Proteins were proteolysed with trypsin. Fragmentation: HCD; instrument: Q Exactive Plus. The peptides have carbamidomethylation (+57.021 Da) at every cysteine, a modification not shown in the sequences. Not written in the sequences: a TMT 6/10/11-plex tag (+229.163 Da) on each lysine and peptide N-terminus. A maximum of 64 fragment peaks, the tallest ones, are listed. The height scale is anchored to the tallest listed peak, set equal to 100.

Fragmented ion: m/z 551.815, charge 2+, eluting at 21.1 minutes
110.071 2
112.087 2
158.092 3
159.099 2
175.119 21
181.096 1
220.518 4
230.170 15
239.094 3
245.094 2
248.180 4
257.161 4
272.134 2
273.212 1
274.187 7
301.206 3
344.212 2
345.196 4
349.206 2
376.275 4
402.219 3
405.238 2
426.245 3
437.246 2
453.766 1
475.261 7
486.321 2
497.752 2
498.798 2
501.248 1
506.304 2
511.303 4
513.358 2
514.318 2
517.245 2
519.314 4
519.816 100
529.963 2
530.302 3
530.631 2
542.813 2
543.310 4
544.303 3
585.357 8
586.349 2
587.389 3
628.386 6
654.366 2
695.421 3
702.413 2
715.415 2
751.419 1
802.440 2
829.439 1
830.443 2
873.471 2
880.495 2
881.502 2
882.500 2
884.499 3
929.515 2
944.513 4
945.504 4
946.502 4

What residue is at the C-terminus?
Arginine (R)

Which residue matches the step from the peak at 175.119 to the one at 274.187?
The peaks are 99.068 apart, matching valine (V) with residue mass 99.068.

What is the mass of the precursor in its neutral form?
Evaluating 2 × (m/z − 1.00728) gives 1101.615 Da.

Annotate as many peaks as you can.
- R-NH3 immonium, 112.087
- y1-NH3, 158.092
- y1, 175.119
- whole tag, 230.170
- y2-NH3, 257.161
- y2, 274.187
- b1, 344.212
- a3, 486.321
- y4-NH3, 501.248
- b3, 514.318
- parent-CH4SO(2+), 519.816
- parent-H2O(2+), 542.813
- b4, 585.357
- y7-CH4SO, 695.421
- b6, 829.439

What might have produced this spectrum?
NGIAPM[Oxidation]VR
ID confidence: very strong